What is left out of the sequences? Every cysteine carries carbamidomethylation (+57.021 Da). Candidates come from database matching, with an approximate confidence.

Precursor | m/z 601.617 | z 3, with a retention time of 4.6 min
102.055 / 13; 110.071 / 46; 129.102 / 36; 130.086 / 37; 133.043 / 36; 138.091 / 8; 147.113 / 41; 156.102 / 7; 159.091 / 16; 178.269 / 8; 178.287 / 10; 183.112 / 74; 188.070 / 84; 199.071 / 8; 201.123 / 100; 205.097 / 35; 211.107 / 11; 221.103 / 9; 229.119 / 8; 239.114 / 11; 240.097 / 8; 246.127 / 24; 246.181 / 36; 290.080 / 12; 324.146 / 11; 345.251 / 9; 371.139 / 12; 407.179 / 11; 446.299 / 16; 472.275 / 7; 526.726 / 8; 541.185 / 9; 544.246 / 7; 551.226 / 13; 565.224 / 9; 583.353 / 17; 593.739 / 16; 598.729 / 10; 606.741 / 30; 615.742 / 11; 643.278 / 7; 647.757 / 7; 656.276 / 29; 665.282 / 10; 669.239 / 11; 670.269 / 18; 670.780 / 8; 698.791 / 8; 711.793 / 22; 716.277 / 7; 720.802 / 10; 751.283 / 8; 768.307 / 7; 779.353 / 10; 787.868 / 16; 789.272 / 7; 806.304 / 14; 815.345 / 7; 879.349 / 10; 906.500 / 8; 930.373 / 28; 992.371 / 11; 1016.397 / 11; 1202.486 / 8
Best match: EVCENHQHWHTVVK (99%)
Mods: only the fixed ones
Formula: C78H115N25O23S
Monoisotopic mass: 1801.8318 Da
Backbone bonds with an ion: 7 of 13
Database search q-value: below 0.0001
Precursor neutral mass: 1801.829 Da
Stretches of unproven order: E1-V2, C3-Q7, H8-W9
Peak assignments: 201.12: a2, 110.07: immonium H, 147.11: y1, 130.09: y1-NH3, 246.18: y2, 133.04: immonium C(cam), 129.10: y1-H2O, 670.27: b10-H2O(2+), 583.35: y5, 446.30: y4, 159.09: immonium W, 787.87: y12(2+), 102.06: a1, 371.14: b3-H2O, 211.11: b2-H2O, 1016.40: b8-H2O, 779.35: y12-NH3(2+), 720.80: b11-H2O(2+), 879.35: b7-H2O, 541.19: CENH internal, 345.25: y3, 906.50: y7, 229.12: b2, 751.28: b6-H2O, 1202.49: b9-H2O

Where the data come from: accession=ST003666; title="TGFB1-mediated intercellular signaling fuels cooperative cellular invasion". The sample material stems from Homo sapiens. Sample conditions: material: conditioned medium; strain: follower subpopulation. Protease for the digest: trypsin. Mass spectrometer Thermo Orbitrap Fusion Lumos Tribrid, fragmentation HCD.